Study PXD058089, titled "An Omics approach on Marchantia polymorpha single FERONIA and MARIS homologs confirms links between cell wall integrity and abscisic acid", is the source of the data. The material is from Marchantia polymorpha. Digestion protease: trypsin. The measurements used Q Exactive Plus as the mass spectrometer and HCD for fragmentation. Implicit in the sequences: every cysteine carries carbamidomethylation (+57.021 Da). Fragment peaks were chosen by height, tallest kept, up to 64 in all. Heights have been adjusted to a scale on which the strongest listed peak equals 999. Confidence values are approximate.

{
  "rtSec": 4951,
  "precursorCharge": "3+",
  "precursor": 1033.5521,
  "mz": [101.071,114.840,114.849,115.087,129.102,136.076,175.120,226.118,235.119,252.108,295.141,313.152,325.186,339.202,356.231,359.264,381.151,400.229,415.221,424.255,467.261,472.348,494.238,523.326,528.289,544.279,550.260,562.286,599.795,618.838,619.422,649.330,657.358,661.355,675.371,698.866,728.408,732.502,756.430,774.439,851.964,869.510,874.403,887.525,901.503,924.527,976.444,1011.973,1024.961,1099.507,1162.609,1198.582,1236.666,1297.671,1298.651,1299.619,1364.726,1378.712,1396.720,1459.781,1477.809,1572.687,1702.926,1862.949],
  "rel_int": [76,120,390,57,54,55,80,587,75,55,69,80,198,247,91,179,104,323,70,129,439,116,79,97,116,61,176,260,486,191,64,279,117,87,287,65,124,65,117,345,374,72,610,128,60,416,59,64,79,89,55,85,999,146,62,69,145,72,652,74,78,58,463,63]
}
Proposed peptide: HPGDEPLQPQVVVPQLQPSQPVSLQPQR
Estimated probability: 0.99
Alternative assignments: none found
Modifications: none; Elemental formula: C137H220N40O42; Calculated mass: 3097.6309 Da; Precursor mass error: +1.2 ppm; Intensity explained: 68%; Bond coverage: 14 of 27; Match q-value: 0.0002; Precursor neutral mass: 3097.634 Da
Matched peaks:
y1	175.120
y3	400.229
y4	528.289
y6	728.408
y8	924.527
y11	1236.666
y11(2+)	618.838
y12	1364.726
y13	1477.809
y15	1702.926
y15(2+)	851.964
y16(2+)	901.503
b2	235.119
b8	874.403
b10	1099.507
b10(2+)	550.260
b11	1198.582
b11(2+)	599.795
b12(2+)	649.330
b13	1396.720
b13(2+)	698.866
b13-18	1378.712
int(QP)	226.118
int(QPS-18)	295.141
int(QPS)	313.152
int(PQV)	325.186
int(PLQ)	339.202
int(PQVV)	424.255
int(LQPQ)	467.261
int(PQVVV)	523.326
imm Q	101.071